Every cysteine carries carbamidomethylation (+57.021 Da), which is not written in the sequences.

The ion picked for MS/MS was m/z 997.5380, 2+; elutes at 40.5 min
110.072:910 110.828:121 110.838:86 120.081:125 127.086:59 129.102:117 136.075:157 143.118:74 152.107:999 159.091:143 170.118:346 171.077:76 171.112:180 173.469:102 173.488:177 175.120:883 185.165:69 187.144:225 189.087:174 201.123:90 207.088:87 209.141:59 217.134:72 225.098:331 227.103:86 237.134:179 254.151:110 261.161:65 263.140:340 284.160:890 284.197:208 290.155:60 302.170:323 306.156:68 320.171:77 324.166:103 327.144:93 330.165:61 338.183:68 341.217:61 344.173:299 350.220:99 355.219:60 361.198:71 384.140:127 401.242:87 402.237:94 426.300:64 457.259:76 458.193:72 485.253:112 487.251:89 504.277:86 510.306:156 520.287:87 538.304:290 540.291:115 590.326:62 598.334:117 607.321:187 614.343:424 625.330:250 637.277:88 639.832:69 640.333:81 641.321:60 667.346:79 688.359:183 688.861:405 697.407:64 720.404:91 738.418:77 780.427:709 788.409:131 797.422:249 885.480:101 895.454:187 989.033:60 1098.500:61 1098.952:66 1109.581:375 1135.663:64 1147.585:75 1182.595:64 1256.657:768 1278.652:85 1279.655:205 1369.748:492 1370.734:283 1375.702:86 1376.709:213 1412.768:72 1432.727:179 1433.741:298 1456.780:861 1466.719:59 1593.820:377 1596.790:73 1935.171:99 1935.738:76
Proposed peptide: STLVHSLFLTDLYK[hydroxyisobutyryl]DR
Estimated confidence: 0.90
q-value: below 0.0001
Order taken from the database: S1-T2, L9-T10, K14-D15
Fragment matches: 175.120 is y1 | 504.277 is y3 | 667.346 is y4 | 780.427 is y5 | 895.454 is y6 | 1109.581 is y8 | 1256.657 is y9 | 1369.748 is y10 | 1456.780 is y11 | 1593.820 is y12 | 797.422 is y12++ | 189.087 is b2 | 302.170 is b3 | 401.242 is b4 | 538.304 is b5 | 625.330 is b6 | 738.418 is b7 | 885.480 is b8 | 487.251 is y3-NH3 | 788.409 is y12-H2O++ | 171.077 is b2-H2O | 284.160 is b3-H2O | 520.287 is b5-H2O | 607.321 is b6-H2O | 720.404 is b7-H2O | 510.306 is a5 | 989.033 is precursor-NH3++ | 201.123 is internal-SL | 207.088 is internal-HS-H2O | 209.141 is internal-VH-CO | 225.098 is internal-HS | 237.134 is internal-VH | 261.161 is internal-LF | 306.156 is internal-VHS-H2O | 320.171 is internal-HSL-H2O | 324.166 is internal-VHS | 330.165 is internal-K[hydroxyisobutyryl]D | 338.183 is internal-HSL | 350.220 is internal-LVH | 485.253 is internal-HSLF | 110.072 is immonium H | 120.081 is immonium F | 136.075 is immonium Y

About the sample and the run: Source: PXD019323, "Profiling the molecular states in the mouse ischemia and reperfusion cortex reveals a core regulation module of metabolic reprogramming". Sample from Mus musculus. Protein digestion was performed with trypsin. The peptide ions were fragmented by HCD; the mass spectrometer was Q Exactive Plus.